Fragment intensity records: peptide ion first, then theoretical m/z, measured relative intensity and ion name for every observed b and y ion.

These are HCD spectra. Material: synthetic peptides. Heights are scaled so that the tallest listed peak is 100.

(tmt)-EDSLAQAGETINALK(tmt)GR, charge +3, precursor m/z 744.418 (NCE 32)
175.119 20 y1
232.140 13 y2
295.203 10 y3^2
351.745 6 y4^2
359.213 26 b1
387.263 14 y5^2
444.285 22 y6^2
474.240 100 b2
500.827 23 y7^2
551.351 91 y8^2
561.272 14 b3
589.398 9 y3
615.872 9 y9^2
644.383 23 y10^2
674.356 55 b4
679.901 38 y11^2
702.482 17 y4
773.519 12 y5
779.449 36 y13^2
835.991 12 y14^2
873.452 38 b6
879.507 89 y15^2
887.562 39 y6
937.021 23 y16^2
944.489 26 b7
1000.646 14 y7
1029.068 28 b16^2
1101.694 11 y8
1130.553 23 b9
1231.600 7 b10
1287.758 10 y10
1358.795 7 y11

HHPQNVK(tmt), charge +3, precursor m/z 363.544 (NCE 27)
250.622 20 b4^2
275.125 72 b2
307.643 28 b5^2
357.178 4 b6^2
376.276 100 y1
407.753 6 y5^2
475.344 20 y2
500.236 13 b4
589.387 28 y3
614.279 15 b5

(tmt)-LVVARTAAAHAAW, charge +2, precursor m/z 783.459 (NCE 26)
205.097 2 y1
276.134 1 y2
343.254 8 b1
442.323 6 b2
484.230 7 y4
541.391 2 b3
541.848 2 b9^2
555.267 3 y5
610.377 42 b10^2
626.305 2 y6
645.896 74 b11^2
681.414 100 b12^2
697.342 1 y7
768.529 1 b5
798.389 1 y8
940.614 2 b7
1011.651 2 b8
1025.528 2 y10
1082.688 5 b9
1124.596 3 y11
1223.664 5 y12

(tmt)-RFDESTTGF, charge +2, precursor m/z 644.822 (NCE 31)
166.086 64 y1
223.108 73 y2
324.155 32 y3
386.271 10 b1
389.208 37 b4^2
425.203 5 y4
432.724 21 b5^2
483.248 42 b6^2
533.772 78 b7^2
562.283 100 b8^2
641.278 10 y6
648.367 68 b3
777.409 16 b4
864.441 18 b5
965.489 37 b6
1066.537 22 b7
1123.558 27 b8

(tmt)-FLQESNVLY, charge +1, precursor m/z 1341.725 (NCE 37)
377.239 87 b1
490.323 65 b2
618.381 69 b3
747.424 60 b4
834.456 43 b5
948.499 100 b6
1047.567 21 b7
1160.651 5 b8

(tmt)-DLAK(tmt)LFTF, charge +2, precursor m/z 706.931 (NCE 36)
166.086 9 y1
267.134 15 y2
345.197 73 b1
443.792 70 b4^2
458.281 39 b2
500.334 84 b5^2
529.318 34 b3
573.868 100 b6^2
624.392 47 b7^2
884.544 16 y5
886.576 15 b4
955.581 26 y6
999.660 7 b5
1068.666 28 y7

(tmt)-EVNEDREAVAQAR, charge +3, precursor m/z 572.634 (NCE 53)
175.119 78 y1
246.156 14 y2
359.213 100 b1
374.215 7 y3
445.252 18 y4
450.754 1 y8^2
458.281 32 b2
486.751 12 b6^2
544.320 19 y5
551.272 7 b7^2
572.324 23 b3
572.789 8 y10^2
586.791 3 b8^2
615.357 12 y6
701.367 8 b4
744.400 7 y7
816.394 13 b5

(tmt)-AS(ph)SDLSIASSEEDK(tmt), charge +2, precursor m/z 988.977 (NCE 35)
301.207 24 b1
376.276 100 y1
468.206 4 b2
491.303 19 y2
554.290 4 y8^2
620.345 14 y3
670.265 13 b4
749.388 7 y4
755.378 3 y12^2
783.349 4 b5
836.420 9 y5
923.452 17 y6
994.489 23 y7
1107.573 7 y8
1194.605 9 y9
1307.689 10 y10
1422.716 2 y11
1509.748 4 y12

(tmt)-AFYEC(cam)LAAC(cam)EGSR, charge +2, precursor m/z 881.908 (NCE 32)
175.119 42 y1
301.207 100 b1
319.172 67 y3
448.215 8 y4
448.276 67 b2
608.246 17 y5
611.339 42 b3
679.283 25 y6
740.382 50 b4
750.320 33 y7
863.404 17 y8
900.412 58 b5
1013.496 42 b6
1023.435 58 y9
1084.533 58 b7
1152.477 50 y10
1155.571 33 b8
1315.541 67 y11
1444.644 17 b10
1462.609 67 y12

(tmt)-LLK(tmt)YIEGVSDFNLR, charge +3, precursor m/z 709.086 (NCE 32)
175.119 20 y1
288.203 5 y2
343.254 15 b1
402.246 2 y3
407.302 19 b3^2
456.338 9 b2
488.833 32 b4^2
545.375 48 b5^2
549.314 65 y4
609.897 43 b6^2
638.407 20 b7^2
664.341 4 y5
687.942 25 b8^2
731.458 7 b9^2
751.373 14 y6
788.971 100 b10^2
835.459 13 y12^2
862.505 13 b11^2
892.001 20 y13^2
907.463 27 y8
919.527 29 b12^2
976.069 12 b13^2
1036.506 27 y9
1149.590 9 y10
1312.653 7 y11